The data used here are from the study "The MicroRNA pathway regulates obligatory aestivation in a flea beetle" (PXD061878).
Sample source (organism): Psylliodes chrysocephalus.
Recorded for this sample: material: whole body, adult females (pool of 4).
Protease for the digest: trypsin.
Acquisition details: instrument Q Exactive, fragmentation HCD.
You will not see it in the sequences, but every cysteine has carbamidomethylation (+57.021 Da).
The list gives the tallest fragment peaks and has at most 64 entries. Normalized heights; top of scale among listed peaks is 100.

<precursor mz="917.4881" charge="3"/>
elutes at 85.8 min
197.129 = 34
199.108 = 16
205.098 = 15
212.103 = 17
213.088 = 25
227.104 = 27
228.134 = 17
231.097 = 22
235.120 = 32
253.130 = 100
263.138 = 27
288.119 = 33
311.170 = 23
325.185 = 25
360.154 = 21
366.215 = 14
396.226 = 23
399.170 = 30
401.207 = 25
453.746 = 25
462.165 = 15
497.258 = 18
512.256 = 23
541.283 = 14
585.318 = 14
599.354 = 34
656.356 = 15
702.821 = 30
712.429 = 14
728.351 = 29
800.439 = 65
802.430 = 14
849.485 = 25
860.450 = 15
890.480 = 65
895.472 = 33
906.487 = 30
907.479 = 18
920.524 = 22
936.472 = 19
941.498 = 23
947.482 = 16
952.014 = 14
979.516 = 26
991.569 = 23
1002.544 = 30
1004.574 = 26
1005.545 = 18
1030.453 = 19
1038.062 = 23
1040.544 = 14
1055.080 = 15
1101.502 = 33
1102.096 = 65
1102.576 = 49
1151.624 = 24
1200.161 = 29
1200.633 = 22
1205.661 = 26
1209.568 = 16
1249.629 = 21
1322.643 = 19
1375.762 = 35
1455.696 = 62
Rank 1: FGFPVGAATLADEVGIDVAAHIGPNLAK
Reliability: 99%
Modifications: none
Molecular formula: C126H196N32O37
Precursor error: -0.5 ppm
Cleavages seen: 16 of 27
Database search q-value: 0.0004
Protein match: Trifunctional enzyme subunit alpha, mitochondrial (PSYICH_LOCUS4018, A0A9P0CMP8)
Organism: Psylliodes chrysocephalus
Measured neutral mass: 2749.442 Da
Fragment matches: 599.354 (y6), 712.429 (y7 +I), 849.485 (y8 +H), 920.524 (y9 +A), 991.569 (y10 +A), 1205.661 (y12 +DV), 1375.762 (y14 +GI), 802.430 (y16^2+ +EV), 895.472 (y18^2+ +AD), 952.014 (y19^2+ +L), 1002.544 (y20^2+ +T), 1038.062 (y21^2+ +A), 1102.096 (y23^2+ +GA), 1151.624 (y24^2+ +V), 1200.161 (y25^2+ +P), 800.439 (y25^3+), 205.098 (b2 +FG), 228.134 (internal VGA), 325.185 (internal PNL), 396.226 (internal PNLA)